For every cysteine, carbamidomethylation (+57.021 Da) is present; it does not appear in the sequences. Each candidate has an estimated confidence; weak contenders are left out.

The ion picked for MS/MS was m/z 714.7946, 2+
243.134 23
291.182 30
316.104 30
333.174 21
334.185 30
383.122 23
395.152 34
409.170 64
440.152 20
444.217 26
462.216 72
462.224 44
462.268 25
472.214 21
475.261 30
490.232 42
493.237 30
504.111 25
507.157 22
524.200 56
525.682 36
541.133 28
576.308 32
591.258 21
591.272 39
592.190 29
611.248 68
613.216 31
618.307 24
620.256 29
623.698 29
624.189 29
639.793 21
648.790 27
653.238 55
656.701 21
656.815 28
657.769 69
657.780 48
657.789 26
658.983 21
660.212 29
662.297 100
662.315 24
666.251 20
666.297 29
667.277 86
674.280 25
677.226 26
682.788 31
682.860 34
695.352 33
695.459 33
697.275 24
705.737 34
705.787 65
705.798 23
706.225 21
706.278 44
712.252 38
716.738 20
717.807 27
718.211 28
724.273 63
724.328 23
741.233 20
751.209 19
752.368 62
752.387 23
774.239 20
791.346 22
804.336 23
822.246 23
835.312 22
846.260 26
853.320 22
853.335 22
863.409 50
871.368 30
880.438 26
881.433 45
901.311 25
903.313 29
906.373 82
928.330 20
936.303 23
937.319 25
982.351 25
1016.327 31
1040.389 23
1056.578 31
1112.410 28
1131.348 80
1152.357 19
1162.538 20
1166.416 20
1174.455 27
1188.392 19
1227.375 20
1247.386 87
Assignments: 705.79 [parent-H2O^2]; 752.37 [y(8)]; 863.41 [y(9)-NH3]; 706.28 [parent-NH3^2]; 695.35 [y(7)]; 475.26 [y(5)]; 620.26 [y(12)-NH3^2]; 880.44 [y(9)]; 677.23 [b(6)]; 937.32 [b(9)-NH3]; 936.30 [b(9)-H2O]; 774.24 [b(8)-NH3]
Peptide matches:
- DGM[Oxidation]DNQGGYGSVGR (0.90)
Molecular formula: C55H85N19O24S
Monoisotopic mass: 1427.5736 Da
Share of listed intensity explained: 13%
Backbone bonds with an ion: 4 of 13
Source protein: Heterogeneous nuclear ribonucleoprotein H3 (HNRNPH3, P31942)
Residues: 288-301
Protein's organism: Homo sapiens
Neutral mass: 1427.575 Da

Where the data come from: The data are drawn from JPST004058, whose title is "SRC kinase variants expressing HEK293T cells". Derived from Homo sapiens. Sample conditions: strain: HEK293T; material: cell lysate; extract: TiO2 phosphopeptide enrichment. Proteins were digested with trypsin.